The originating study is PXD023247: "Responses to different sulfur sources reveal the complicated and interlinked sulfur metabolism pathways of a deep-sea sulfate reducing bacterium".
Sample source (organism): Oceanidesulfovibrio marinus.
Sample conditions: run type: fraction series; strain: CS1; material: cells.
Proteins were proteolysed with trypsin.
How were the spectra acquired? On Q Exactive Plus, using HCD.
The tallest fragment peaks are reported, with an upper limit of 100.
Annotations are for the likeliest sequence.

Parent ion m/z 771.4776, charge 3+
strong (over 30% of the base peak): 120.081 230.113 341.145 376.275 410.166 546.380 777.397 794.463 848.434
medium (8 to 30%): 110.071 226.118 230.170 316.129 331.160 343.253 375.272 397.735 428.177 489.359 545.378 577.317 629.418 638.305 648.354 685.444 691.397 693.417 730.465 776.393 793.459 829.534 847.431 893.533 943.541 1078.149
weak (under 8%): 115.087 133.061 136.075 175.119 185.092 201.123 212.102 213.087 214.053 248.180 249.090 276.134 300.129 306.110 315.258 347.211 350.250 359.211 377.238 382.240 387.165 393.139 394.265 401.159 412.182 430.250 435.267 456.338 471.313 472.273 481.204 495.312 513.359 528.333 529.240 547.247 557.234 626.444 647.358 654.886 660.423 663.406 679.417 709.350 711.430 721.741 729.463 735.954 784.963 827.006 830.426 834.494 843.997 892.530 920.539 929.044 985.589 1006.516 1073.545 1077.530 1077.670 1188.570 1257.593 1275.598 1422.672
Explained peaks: 376.275 (y1 +K(tmt)), 660.423 (y4 +QGV), 943.541 (y7 +PGE), 472.273 (y7++), 679.417 (y9++ +GK(tmt)), 735.954 (y10++ +I), 843.997 (y12++ +SE), 929.044 (y14++ +GI), 985.589 (y15++ +L), 343.253 (b1 +(tmt)-L), 456.338 (b2 +L), 513.359 (b3 +G), 626.444 (b4 +I), 685.444 (b9++), 827.006 (b12++ +PGE), 920.539 (y14-NH3++), 315.258 (a1), 230.170 (whole tag)
Assignment: (tmt)-LLGISEIGK(tmt)PGEQGVK(tmt)
Estimated probability: 0.99
Mods: a TMT 6/10/11-plex tag on the N-terminus, a TMT 6/10/11-plex tag on K9 and a TMT 6/10/11-plex tag on K16
Elemental formula: C96[13C]12H185N22[15N]3O29
Theoretical neutral mass: 2311.4084 Da
Intensity explained: 18%
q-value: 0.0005
Another precursor seems to contribute: (tmt)-EAFAEAPQDSFVTM(ox)GIK(tmt) (3+, m/z 772.41): 430.250 (b2), 489.359 (y2), 546.380 (y3), 577.317 (b3), 648.354 (b4), 693.417 (y4), 777.397 (b5), 794.463 (y5), 848.434 (b6), 893.533 (y6), 1073.545 (b8), 1188.570 (b9), 1275.598 (b10), 1422.672 (b11)